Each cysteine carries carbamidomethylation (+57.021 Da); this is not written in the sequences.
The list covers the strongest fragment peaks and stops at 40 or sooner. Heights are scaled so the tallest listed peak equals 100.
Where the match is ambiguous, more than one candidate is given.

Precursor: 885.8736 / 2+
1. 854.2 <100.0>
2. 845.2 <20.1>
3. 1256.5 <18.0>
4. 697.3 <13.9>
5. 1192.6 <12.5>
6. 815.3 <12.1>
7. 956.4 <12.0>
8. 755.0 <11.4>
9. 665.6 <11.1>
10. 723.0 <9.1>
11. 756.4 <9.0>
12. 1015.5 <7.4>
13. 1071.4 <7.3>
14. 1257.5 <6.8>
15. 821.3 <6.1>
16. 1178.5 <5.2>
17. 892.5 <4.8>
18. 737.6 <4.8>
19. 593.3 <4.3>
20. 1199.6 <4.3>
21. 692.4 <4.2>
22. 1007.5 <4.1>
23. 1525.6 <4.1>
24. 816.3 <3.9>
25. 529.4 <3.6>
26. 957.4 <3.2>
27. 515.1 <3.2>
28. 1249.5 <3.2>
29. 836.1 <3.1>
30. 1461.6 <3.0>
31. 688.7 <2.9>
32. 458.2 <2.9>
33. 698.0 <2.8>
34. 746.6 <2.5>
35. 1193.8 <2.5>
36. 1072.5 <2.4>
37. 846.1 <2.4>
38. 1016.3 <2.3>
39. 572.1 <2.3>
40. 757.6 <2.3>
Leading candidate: YVDHGQDAEYAM(ox)EAR
Estimated confidence: firm, 99%
Mods: oxidation on M12
Chemical formula: C74H107N21O28S
Theoretical neutral mass: 1769.7315 Da
Precursor error: +0.6 ppm
Share of listed intensity explained: 41%
Bond coverage: 10 of 14
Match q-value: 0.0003
Species: Bacillus subtilis
Order taken from the database: Y1-V2, A8-E9, M12-E13, A14-R15
Annotation: y5 = 593.3, y6 = 756.4, y8 = 956.4, y9 = 1071.4, y10 = 1199.6, y11 = 1256.5, y12^2 = 697.3, y13^2 = 755.0, b4 = 515.1, b5 = 572.1, b7 = 815.3, b9 = 1015.5, b10 = 1178.5, b11 = 1249.5, b13 = 1525.6, y6+i = 757.6, b7+i = 816.3, y8+i = 957.4, b9+i = 1016.3, y9+i = 1072.5, y11+i = 1257.5

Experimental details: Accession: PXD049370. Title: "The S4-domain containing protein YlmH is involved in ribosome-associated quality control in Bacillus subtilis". The sample was prepared from Bacillus subtilis subsp. subtilis str. 168. Sample details: strain: 168; material: cells; medium: LB; extract: anti-FLAG affinity pull-down, in-gel tryptic digest. Digestion protease: trypsin. Acquired on Q Exactive Plus. Fragment masses are of low resolution, good to about 0.5 m/z.